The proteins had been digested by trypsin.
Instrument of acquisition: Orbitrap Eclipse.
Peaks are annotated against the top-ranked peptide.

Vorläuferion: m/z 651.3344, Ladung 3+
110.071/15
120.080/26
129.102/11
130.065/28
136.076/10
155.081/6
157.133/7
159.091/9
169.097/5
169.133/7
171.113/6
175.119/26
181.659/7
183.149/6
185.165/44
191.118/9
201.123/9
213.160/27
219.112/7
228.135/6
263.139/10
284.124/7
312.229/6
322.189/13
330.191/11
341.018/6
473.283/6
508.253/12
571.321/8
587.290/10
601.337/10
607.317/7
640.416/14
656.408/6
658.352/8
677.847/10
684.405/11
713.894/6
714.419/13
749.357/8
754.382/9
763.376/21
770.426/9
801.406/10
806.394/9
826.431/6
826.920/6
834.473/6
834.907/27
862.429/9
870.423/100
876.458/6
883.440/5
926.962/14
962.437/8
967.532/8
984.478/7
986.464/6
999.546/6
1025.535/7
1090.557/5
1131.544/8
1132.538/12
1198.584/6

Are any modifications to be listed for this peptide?
No reportable modification.

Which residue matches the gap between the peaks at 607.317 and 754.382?
Delta = 147.065; match: phenylalanine (F) (residue mass 147.068).

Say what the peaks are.
imm(F) at 120.080, y1 at 175.119, a2 at 185.165, int. VT at 201.123, b2 at 213.160, y2 at 322.189, y4 at 508.253, y5 at 607.317, y11²⁺ at 677.847, y6 at 754.382, y14²⁺ at 806.394, y15²⁺ at 834.907, y16²⁺ at 870.423, y7 at 883.440, y17²⁺ at 926.962, y8 at 984.478, b12 at 1198.584

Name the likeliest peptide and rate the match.
- VLAGAADRDVTEFVGEFR | 99%